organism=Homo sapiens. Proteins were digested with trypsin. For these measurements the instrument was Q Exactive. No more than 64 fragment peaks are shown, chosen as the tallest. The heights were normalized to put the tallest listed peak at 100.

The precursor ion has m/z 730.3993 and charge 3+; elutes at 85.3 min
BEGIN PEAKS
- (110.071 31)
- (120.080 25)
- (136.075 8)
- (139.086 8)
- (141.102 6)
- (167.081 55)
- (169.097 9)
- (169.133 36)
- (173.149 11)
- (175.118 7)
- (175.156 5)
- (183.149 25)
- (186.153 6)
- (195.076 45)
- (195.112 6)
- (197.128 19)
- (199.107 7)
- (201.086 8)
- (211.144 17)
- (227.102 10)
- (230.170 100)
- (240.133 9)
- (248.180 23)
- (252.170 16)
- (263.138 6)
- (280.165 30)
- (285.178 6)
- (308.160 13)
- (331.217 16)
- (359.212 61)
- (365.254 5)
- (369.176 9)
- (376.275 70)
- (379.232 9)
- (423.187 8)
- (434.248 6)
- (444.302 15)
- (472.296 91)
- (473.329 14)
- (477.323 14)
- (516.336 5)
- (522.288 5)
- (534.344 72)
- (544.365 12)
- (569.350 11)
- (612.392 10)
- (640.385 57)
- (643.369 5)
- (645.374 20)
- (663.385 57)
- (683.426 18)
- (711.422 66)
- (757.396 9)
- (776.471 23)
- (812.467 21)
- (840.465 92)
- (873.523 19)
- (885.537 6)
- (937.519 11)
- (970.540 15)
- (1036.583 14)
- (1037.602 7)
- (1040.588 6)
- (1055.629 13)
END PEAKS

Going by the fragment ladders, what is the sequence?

The precursor appears at m/z 730.3993 with charge 3+; its neutral mass is 2188.176 Da.

y ladder, read from the C-terminal end, beginning with water plus a proton (19.018):
y1 376.275: +357.257 = K(+229.16)
y2 477.323: +101.048 = T
y3 534.344: +57.021 = G
y4 663.385: +129.041 = E
y5 776.471: +113.086 = L/I
y6 873.523: +97.052 = P
From the end of the y ladder to the whole peptide (MH+): 1315.66 = an unread stretch

The b series is read from the N-terminus and starts from a proton (1.007):
b1 359.212: +358.205 = E with the terminal +229.16
b2 472.296: +113.084 = L/I
b3 569.350: +97.054 = P
b4 640.385: +71.035 = A
b5 711.422: +71.037 = A
b6 840.465: +129.043 = E
b7 937.519: +97.054 = P
b8 1036.583: +99.064 = V

Across the two ladders, b 1036.583 to the complement of y 873.523: 280.08 = an unread stretch

That gives (+229.16)-ELPAAEPV<gap 280.08>PLEGTK(+229.16); these steps do not settle the rest. L = Leu or Ile.

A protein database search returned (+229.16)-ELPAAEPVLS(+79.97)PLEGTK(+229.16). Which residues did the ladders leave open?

280.08: LS(+79.97), 280.082 by calculation
Total: 2188.180 Da calculated, 2188.176 Da from the precursor.

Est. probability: 99%
Assignments: 141.102: PA-CO internal, 169.097: PA internal, 169.133: PV-CO internal, 183.149: LP-CO internal, 197.128: PV internal, 199.107: EP-CO internal, 201.086: AE internal, 211.144: LP internal, 227.102: EP internal, 230.170: whole tag, 240.133: PAA internal, 331.217: a1, 359.212: b1, 369.176: PAAE internal, 376.275: y1, 444.302: a2, 472.296: b2, 477.323: y2, 516.336: y3-H2O, 534.344: y3, 569.350: b3, 612.392: a4, 640.385: b4, 645.374: y4-H2O, 663.385: y4, 683.426: a5, 711.422: b5, 776.471: y5, 812.467: a6, 840.465: b6, 873.523: y6, 937.519: b7, 1036.583: b8, 1055.629: y8-H3PO4